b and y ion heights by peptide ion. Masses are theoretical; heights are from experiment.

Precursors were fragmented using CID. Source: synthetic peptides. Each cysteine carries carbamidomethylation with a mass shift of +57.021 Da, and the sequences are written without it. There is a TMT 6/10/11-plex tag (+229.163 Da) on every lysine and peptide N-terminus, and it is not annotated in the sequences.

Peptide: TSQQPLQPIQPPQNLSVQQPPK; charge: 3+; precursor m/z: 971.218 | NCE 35
376.276, 187 <y1> / 463.287, 10 <y6^2+> / 473.328, 83 <y2> / 546.308, 21 <b3> / 563.345, 21 <y8^2+> / 570.381, 479 <y3> / 620.367, 21 <y9^2+> / 674.367, 104 <b4> /
684.396, 31 <y10^2+> / 698.440, 73 <y4> / 771.420, 21 <b5> / 781.449, 999 <y12^2+> / 826.498, 94 <y5> / 845.478, 135 <y13^2+> / 884.504, 114 <b6> / 925.567, 73 <y6> /
1012.562, 541 <b7> / 1014.576, 114 <y16^2+> / 1109.615, 21 <b8> / 1119.644, 83 <y18^2+> / 1125.683, 31 <y8> / 1183.673, 21 <y19^2+> / 1222.699, 135 <b9> / 1239.726, 21 <y9> /
1247.703, 21 <y20^2+> / 1291.219, 21 <y21^2+> / 1350.758, 552 <b10> / 1367.784, 10 <y10> / 1561.890, 52 <y12> / 1786.965, 52 <b14>

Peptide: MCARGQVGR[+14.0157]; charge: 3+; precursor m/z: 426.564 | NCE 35
173.116, 60 <y3^2+> / 189.135, 270 <y1> / 237.145, 10 <y4^2+> / 246.156, 240 <y2> / 265.656, 50 <y5^2+> / 343.706, 150 <y6^2+> / 345.224, 410 <y3> / 361.211, 260 <b1> /
374.693, 490 <b4^2+> / 379.225, 230 <y7^2+> / 403.204, 390 <b5^2+> / 459.240, 230 <y8^2+> / 467.233, 210 <b6^2+> / 473.283, 210 <y4> / 516.768, 310 <b7^2+> / 521.241, 370 <b2> /
530.305, 779 <y5> / 545.278, 999 <b8^2+> / 592.278, 270 <b3> / 686.406, 20 <y6> / 805.401, 10 <b5> / 917.473, 20 <y8> / 933.460, 20 <b6>

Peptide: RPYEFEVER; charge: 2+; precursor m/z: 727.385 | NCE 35
304.162, 10 <y2> / 386.271, 290 <b1> / 388.219, 30 <b4^2+> / 403.230, 220 <y3> / 404.695, 40 <y6^2+> / 461.753, 30 <b5^2+> / 526.274, 190 <b6^2+> / 532.273, 10 <y4> /
534.753, 20 <y8^2+> / 575.808, 110 <b7^2+> / 640.330, 400 <b8^2+> / 646.387, 50 <b3> / 679.341, 320 <y5> / 775.430, 220 <b4> / 808.384, 20 <y6> / 922.498, 30 <b5> /
971.447, 20 <y7> / 1051.541, 380 <b6> / 1068.500, 999 <y8> / 1150.609, 60 <b7> / 1279.652, 400 <b8>

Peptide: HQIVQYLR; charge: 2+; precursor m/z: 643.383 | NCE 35
288.203, 30 <y2> / 339.700, 50 <y5^2+> / 354.224, 150 <b4^2+> / 367.229, 400 <b1> / 418.253, 679 <b5^2+> / 451.266, 140 <y3> / 460.272, 10 <y7^2+> / 495.288, 440 <b2> /
499.785, 350 <b6^2+> / 556.327, 90 <b7^2+> / 579.325, 320 <y4> / 608.372, 430 <b3> / 678.393, 290 <y5> / 707.440, 470 <b4> / 791.477, 470 <y6> / 835.499, 500 <b5> /
919.536, 999 <y7> / 998.562, 340 <b6> / 1111.646, 490 <b7>

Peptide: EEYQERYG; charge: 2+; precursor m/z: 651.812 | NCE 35
239.103, 67 <y2> / 359.213, 175 <b1> / 395.204, 364 <y3> / 472.709, 27 <y7^2+> / 488.255, 500 <b2> / 524.246, 108 <y4> / 532.764, 999 <b6^2+> / 614.296, 310 <b7^2+> /
779.377, 446 <b4> / 815.368, 432 <y6> / 908.420, 554 <b5> / 944.411, 257 <y7> / 1064.521, 13 <b6>

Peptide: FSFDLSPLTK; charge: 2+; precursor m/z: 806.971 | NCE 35
376.276, 130 <y1> / 377.239, 80 <b1> / 464.271, 90 <b2> / 477.323, 110 <y2> / 590.407, 20 <y3> / 611.339, 60 <b3> / 687.460, 519 <y4> / 726.366, 999 <b4> /
774.492, 300 <y5> / 839.450, 180 <b5> / 887.576, 659 <y6> / 926.482, 330 <b6> / 1002.603, 120 <y7> / 1023.535, 10 <b7> / 1136.619, 80 <b8> / 1149.672, 110 <y8> /
1236.704, 130 <y9> / 1237.667, 70 <b9>

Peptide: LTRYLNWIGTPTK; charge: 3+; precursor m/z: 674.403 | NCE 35
287.692, 100 <y3^2+> / 300.705, 20 <b3^2+> / 338.216, 20 <y4^2+> / 343.254, 20 <b1> / 376.276, 140 <y1> / 438.779, 20 <b5^2+> / 444.302, 10 <b2> / 477.323, 100 <y2> /
495.800, 130 <b6^2+> / 573.329, 40 <y8^2+> / 574.376, 999 <y3> / 588.840, 669 <b7^2+> / 600.403, 10 <b3> / 629.871, 20 <y9^2+> / 645.382, 719 <b8^2+> / 711.403, 30 <y10^2+> /
724.417, 589 <b10^2+> / 732.445, 609 <y5> / 763.466, 10 <b4> / 772.943, 20 <b11^2+> / 823.467, 40 <b12^2+> / 839.978, 90 <y12^2+> / 845.529, 90 <y6> / 876.550, 20 <b5> /
990.593, 80 <b6> / 1031.609, 20 <y7> / 1176.673, 70 <b7> / 1289.757, 40 <b8> / 1346.778, 20 <b9> / 1447.826, 30 <b10>